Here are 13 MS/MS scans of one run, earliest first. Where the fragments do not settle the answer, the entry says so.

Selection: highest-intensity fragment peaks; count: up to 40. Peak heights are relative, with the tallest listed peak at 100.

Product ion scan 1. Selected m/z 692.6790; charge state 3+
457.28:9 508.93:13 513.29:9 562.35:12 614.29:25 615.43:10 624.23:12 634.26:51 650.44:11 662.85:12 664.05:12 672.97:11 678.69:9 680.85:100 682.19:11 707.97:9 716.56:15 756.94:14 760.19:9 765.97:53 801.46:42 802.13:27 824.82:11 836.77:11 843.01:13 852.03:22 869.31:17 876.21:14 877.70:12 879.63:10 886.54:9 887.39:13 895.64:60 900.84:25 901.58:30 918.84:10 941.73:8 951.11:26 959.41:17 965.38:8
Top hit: ASQSTAVAN(+0.98)QTKEEPKEEK
Estimated probability: 55%
Other contenders: ASQSTAVANQ(+0.98)TKEEPKEEK - 15%; another sequence or form - 30%
Precursor neutral mass: 2075.015 Da
Peak assignments for the leading candidate: y11(2+) 680.85, y16(2+) 895.64, y13(2+) 765.97, y14(2+) 801.46, b17(2+) 900.84, y15(2+) 852.03, b10 or y17(2+) 959.41, y12(2+) or b8 716.56, y8(2+) 508.93, b5-H2O 457.28, b18(2+) 965.38

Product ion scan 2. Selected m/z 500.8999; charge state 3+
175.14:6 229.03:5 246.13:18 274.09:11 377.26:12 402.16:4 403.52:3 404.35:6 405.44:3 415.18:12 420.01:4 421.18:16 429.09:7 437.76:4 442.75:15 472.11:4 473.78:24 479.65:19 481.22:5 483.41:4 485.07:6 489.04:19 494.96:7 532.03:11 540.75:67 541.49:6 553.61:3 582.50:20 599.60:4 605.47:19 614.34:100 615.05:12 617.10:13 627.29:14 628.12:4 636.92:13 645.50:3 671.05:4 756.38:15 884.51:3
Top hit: C(+57.02)IM(+15.99)PVKESYSDR
Estimated probability: 99%
Molecular formula: C62H101N17O22S2
Calculated mass: 1499.6749 Da
Precursor neutral mass: 1499.678 Da
Peak assignments: y10(2+) 614.34, y9(2+) 540.75, y10-H2O(2+) 605.47, a2 246.13, b3 421.18, y7(2+) 442.75, y6 756.38, y5 627.29, y3 377.26, b2 274.09, y9-H2O(2+) 532.03, precursor-H2O(3+) 494.96, y1 175.14, b8(2+) 481.22, y11(2+) 671.05, y8-H2O(2+) 483.41, b7(2+) 437.76, y5 13C 628.12, y7 884.51

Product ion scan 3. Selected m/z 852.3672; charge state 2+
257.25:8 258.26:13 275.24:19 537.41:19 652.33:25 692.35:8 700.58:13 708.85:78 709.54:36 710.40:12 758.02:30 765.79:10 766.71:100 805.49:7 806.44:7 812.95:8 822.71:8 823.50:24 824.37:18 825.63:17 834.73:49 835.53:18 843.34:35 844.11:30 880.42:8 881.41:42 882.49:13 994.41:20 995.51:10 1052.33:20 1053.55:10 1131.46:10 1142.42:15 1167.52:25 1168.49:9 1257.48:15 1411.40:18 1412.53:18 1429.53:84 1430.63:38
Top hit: ATN(+0.98)GNNHLGGDDFDQK
Estimated probability: 80%
Other contenders: ATNGNN(+0.98)HLGGDDFDQK - 10%; ATNGN(+0.98)NHLGGDDFDQK - 5%
Precursor neutral mass: 1702.720 Da
Peak assignments for the leading candidate: y14(2+) 766.71, b14 1429.53, y13(2+) 708.85, y8 881.41, b14 13C 1430.63, precursor-H2O(2+) 843.34, y5 652.33, b12 1167.52, b8 823.50, b11 1052.33, y9 994.41, y2 275.24, y4 537.41, b14-NH3 1412.53, y7 824.37, y2-NH3 258.26, y8 13C 882.49, y9 13C 995.51, y10 1131.46, b12 13C 1168.49, b7-H2O 692.35, y2-H2O 257.25, b9 880.42, b8-H2O 805.49

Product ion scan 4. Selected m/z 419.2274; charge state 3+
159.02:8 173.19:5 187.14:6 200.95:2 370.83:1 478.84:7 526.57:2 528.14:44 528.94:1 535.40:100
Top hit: SVITDTQNHIK
Estimated probability: 80%
Other contenders: another sequence or form - 20%
Precursor neutral mass: 1254.660 Da
Peak assignments: y9(2+) 535.40, a2 159.02, y8(2+) 478.84, b2 187.14

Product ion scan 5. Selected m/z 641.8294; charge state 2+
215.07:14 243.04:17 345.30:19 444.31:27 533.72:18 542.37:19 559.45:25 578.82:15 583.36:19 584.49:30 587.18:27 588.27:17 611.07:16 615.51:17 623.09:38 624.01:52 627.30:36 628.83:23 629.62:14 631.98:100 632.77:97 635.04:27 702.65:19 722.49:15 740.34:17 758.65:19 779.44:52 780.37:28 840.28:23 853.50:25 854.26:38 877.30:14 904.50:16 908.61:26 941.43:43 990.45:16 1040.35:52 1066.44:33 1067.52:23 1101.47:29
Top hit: LTGTEGYDVGIR selected as M+2
Estimated probability: 99%
Molecular formula: C55H89N15O20
Calculated mass: 1279.6408 Da
Precursor neutral mass: 1281.644 Da (M+2 peak)
Peak assignments: precursor-H2O(2+) 631.98, y7 779.44, y10 1066.44, y11(2+) 584.49, y7 13C 780.37, y4 444.31, y8 908.61, y5 or b6 559.45, y10 13C 1067.52, y3 345.30, y5-NH3 542.37, y6 or b7 722.49, b2 215.07

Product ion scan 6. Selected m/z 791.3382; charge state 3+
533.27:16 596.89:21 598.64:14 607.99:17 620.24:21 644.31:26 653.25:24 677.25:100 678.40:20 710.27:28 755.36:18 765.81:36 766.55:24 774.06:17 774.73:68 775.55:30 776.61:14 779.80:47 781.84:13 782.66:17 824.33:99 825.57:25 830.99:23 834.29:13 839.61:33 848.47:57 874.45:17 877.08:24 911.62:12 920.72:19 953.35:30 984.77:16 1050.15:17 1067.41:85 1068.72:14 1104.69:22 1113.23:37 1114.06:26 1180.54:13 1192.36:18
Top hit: SVHTSLC(+57.02)C(+57.02)SC(+57.02)INEFGSEEQK
Estimated probability: 99%
Molecular formula: C95H150N28O37S3
Calculated mass: 2370.9879 Da
Precursor neutral mass: 2370.993 Da
Peak assignments: y6 677.25, y7 824.33, y9 1067.41, b13(2+) 774.73, b14(2+) 848.47, b19(2+) 1113.23, b13-H2O(2+) 765.81, y8 953.35, b12(2+) 710.27, b11-H2O(2+) 644.31, b11(2+) 653.25, b15(2+) 877.08, y5 620.24, b10(2+) 596.89, y6 13C 678.40, b10 1192.36, y14(2+) 874.45, b17(2+) 984.77, y4 533.27, y10 1180.54

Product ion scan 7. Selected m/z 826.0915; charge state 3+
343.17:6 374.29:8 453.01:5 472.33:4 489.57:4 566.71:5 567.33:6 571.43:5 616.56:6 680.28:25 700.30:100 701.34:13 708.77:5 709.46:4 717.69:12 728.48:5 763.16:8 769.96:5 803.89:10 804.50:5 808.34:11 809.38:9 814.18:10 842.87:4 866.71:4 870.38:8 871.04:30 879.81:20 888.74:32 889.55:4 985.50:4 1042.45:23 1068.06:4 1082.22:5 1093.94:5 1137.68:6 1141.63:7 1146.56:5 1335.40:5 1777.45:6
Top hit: LIKDGDTVTTSGFVGN(+0.98)GIPEALDR
Estimated probability: 85%
Other contenders: another sequence or form - 15%
Molecular formula: C107H174N28O39
Calculated mass: 2475.2493 Da
Precursor neutral mass: 2475.253 Da
Peak assignments: y6 700.30, b18(2+) 888.74, y10 1042.45, b18-H2O(2+) 879.81, y6 13C 701.34, b14(2+) 717.69, b16(2+) 803.89, y8 870.38, y11 1141.63, y11(2+) 571.43, b22(2+) 1093.94, b11(2+) 566.71, b9(2+) 472.33, y9 985.50

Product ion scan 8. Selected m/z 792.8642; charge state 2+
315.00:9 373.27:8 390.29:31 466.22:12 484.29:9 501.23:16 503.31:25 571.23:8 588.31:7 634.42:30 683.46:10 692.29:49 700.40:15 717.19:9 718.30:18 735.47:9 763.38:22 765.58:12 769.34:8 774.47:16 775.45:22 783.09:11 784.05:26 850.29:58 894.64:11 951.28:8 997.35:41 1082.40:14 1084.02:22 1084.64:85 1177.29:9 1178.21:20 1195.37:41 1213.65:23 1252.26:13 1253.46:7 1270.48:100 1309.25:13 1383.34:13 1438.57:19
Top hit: SNIGESFSEMLNEK
Estimated probability: 99%
Molecular formula: C66H105N17O26S
Calculated mass: 1583.7137 Da
Precursor neutral mass: 1583.714 Da
Peak assignments: y11 1270.48, y9 1084.64, y7 850.29, y12(2+) 692.29, y8 997.35, b11 1195.37, y3 390.29, y5 634.42, precursor-H2O(2+) 784.05, y4 503.31, y10 1213.65, y6 763.38, b13 1438.57, b7-NH3 718.30, b5 501.23, b10 1082.40, y12-H2O(2+) 683.46, b5-NH3 484.29, b3 315.00, b7 735.47, b7-H2O 717.19, y3-NH3 373.27, b6-NH3 571.23, b9 951.28, b6 588.31

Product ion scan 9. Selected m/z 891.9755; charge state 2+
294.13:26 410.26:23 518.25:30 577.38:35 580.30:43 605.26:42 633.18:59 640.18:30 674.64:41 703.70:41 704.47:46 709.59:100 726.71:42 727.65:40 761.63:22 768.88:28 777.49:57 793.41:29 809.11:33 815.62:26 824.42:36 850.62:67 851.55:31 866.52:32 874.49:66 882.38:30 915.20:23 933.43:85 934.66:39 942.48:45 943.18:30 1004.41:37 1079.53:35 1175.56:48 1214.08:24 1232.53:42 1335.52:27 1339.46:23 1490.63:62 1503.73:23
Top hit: FIYALGNAPATIDAAKF
Estimated probability: 90%
Molecular formula: C85H127N19O23
Calculated mass: 1781.9352 Da
Precursor neutral mass: 1781.936 Da
Peak assignments: y9 933.43, y12 1175.56, a5 580.30, b12 1232.53, y10 1004.41, y2 294.13, y15(2+) or b7-H2O 761.63

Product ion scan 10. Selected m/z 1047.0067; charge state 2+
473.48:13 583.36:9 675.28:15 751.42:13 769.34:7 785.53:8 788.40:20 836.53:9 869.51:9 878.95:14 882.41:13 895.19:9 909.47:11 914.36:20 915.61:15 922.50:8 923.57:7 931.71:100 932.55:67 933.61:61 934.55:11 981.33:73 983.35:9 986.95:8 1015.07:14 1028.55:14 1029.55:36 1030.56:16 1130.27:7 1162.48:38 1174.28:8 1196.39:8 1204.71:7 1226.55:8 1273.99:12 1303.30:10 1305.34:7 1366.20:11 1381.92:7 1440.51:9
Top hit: FINDVENVENEM(+15.99)LEGIVL
Estimated probability: 55%
Other contenders: another sequence or form - 45%
Precursor neutral mass: 2091.999 Da
Peak assignments: b8 931.71, b8 13C 932.55, y10 1162.48, b8-NH3 914.36, b11 1303.30, b10 1174.28

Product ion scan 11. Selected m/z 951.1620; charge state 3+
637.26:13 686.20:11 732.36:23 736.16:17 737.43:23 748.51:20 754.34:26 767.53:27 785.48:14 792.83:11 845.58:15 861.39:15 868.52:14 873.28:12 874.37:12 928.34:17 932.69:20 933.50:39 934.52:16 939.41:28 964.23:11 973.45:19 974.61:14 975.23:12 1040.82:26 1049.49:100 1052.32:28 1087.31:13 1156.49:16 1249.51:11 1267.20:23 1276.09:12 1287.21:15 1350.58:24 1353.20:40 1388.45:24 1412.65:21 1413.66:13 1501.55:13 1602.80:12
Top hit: VNSPAADVPLPDLVITC(+57.02)NNIC(+57.02)NTLLK
Estimated probability: 90%
Molecular formula: C123H207N33O40S2
Calculated mass: 2850.4620 Da
Precursor neutral mass: 2850.464 Da
Peak assignments: y18(2+) 1049.49, b25(2+) 1353.20, b18(2+) 939.41, b8 754.34, y11 1350.58, y23-H2O(2+) 1267.20, y12(2+) 732.36, y20(2+) 1156.49, y7 861.39, b7-H2O 637.26, y23(2+) 1276.09, b16 1602.80, b16-H2O(2+) 792.83, y10 1249.51

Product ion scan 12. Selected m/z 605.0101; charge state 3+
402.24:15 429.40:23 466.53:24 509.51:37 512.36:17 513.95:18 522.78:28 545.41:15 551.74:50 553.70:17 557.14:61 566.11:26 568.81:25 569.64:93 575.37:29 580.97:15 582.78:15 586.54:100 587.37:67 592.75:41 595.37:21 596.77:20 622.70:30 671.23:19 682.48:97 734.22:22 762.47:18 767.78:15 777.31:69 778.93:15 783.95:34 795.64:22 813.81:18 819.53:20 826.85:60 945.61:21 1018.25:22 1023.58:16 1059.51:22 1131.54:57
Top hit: AAVGSDLGMDTLLPLVLK
Estimated probability: 60%
Other contenders: another sequence or form - 40%
Precursor neutral mass: 1812.008 Da
Peak assignments: y6 682.48, y5 569.64, b16(2+) 777.31, b12 1131.54, b11(2+) 509.51, b13(2+) 622.70, y7 795.64, b8 or b14(2+) 671.23

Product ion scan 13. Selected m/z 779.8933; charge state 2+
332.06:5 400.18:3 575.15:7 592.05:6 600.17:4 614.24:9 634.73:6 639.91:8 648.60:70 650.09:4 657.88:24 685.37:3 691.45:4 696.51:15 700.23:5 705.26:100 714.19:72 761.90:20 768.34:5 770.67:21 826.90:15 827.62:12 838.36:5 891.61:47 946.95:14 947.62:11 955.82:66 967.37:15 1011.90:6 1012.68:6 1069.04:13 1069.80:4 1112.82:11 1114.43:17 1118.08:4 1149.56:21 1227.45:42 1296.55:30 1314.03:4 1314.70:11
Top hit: DLNGHTAEEFLSLL
Estimated probability: 99%
Molecular formula: C69H107N17O24
Calculated mass: 1557.7675 Da
Precursor neutral mass: 1557.772 Da
Peak assignments: b13(2+) 714.19, b11 1227.45, b12-H2O 1296.55, b12(2+) 657.88, precursor-H2O(2+) 770.67, b10 1114.43, b9 967.37, b12 1314.70, b11(2+) 614.24, b8 838.36, y3 332.06, b7-H2O 691.45, b4 400.18

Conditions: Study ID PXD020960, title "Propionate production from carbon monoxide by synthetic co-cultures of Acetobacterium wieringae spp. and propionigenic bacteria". Species listed for the study: Acetobacterium wieringae and Anaerotignum neopropionicum DSM 3847. Experimental condition: strain: Acetobacterium wieringae strain JM + Anaerotignum neopropionicum DSM 3847; material: cell pellet; treatment: carbon monoxide with 20 mM acetate; medium: basal medium with 1 mM formate, 0.1 g/L yeast extract, 20 mM acetate, CO/N2/CO2 (50:30:20) headspace; time: day 15; extract: SDS lysate, in-gel trypsin digest; fraction: gel slice 2. Proteins were proteolysed with trypsin. Run on LTQ Orbitrap, fragmented with CID. Fragment masses are of low resolution, good to about 0.5 m/z.